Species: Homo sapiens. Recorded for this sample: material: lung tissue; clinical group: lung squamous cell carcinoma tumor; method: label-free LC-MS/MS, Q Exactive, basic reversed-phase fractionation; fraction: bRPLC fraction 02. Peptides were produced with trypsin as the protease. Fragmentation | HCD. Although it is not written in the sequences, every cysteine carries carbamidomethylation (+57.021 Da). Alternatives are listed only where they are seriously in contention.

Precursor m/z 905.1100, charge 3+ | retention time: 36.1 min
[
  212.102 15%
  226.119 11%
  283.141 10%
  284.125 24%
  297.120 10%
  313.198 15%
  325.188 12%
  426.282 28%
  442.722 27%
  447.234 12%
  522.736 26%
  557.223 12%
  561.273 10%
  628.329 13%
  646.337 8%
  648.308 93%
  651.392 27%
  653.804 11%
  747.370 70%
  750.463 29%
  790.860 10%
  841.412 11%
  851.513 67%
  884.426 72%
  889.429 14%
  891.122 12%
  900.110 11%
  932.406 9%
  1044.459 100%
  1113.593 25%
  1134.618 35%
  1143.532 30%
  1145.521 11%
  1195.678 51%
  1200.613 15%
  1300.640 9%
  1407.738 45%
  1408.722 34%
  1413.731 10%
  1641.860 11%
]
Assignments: y(10) = 1044.459; y(7) = 648.308; y(9) = 884.426; y(8) = 747.370; b(7) = 851.513; b(13) = 1407.738; b(10) = 1134.618; y(11) = 1143.532; b(6) = 750.463; b(3) = 426.282; y(9)^2 = 442.722; b(5) = 651.392; y(10)^2 = 522.736; PAD internal = 284.125; b(2) = 313.198; PQV internal = 325.188; y(5) = 447.234; PADSGE internal = 557.223; y(12)^2 = 653.804; PQ internal = 226.119; y(6) = 561.273
What it could be:
1. (+43.01)-LRIPQVTPADSGEYVCHVSNGAGSR, 99%
Elemental formula: C113H181N37O39S | Monoisotopic mass: 2712.3038 Da | Backbone bonds with an ion: 14 of 24 | Protein's organism: Homo sapiens | Neutral mass: 2712.308 Da | Stretches of unproven order: L1-R2, P4-Q5, P8-D10, S11-E13, G21-R25